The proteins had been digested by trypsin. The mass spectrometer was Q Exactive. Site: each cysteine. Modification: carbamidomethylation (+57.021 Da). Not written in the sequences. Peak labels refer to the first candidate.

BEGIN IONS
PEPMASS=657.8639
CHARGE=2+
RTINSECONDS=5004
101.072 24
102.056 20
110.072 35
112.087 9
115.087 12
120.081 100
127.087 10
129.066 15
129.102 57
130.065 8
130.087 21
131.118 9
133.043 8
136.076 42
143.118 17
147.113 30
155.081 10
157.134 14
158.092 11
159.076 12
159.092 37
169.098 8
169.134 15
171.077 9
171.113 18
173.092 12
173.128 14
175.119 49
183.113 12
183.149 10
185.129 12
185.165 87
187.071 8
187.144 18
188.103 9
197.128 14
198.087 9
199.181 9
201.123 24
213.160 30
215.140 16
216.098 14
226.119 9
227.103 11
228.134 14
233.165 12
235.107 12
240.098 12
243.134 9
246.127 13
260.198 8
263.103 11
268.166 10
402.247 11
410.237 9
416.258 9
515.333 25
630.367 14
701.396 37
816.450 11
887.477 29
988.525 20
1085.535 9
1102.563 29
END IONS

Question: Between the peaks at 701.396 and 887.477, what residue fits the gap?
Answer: Peak-to-peak difference 186.081; matches tryptophan (W), residue mass 186.079.

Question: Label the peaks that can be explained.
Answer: 112.087 = immonium R-NH3; 158.092 = y1-NH3; 159.092 = immonium W; 175.119 = y1; 185.165 = a2; 213.160 = b2; 402.247 = y3; 410.237 = b4-H2O; 515.333 = y4; 701.396 = y6; 887.477 = y7; 988.525 = y8; 1085.535 = y9-NH3; 1102.563 = y9

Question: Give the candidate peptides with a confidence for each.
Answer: {"VINTWADILNR": "99%"}

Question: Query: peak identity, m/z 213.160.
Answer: m/z 213.160: b2, the first 2 residues (VI), charge 1+.

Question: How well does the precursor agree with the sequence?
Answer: That is an error of +3.1 ppm, since the calculated m/z is 657.8619.

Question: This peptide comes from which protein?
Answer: Photosystem II protein D1 (psbA, G9FI60), residues 313 to 323.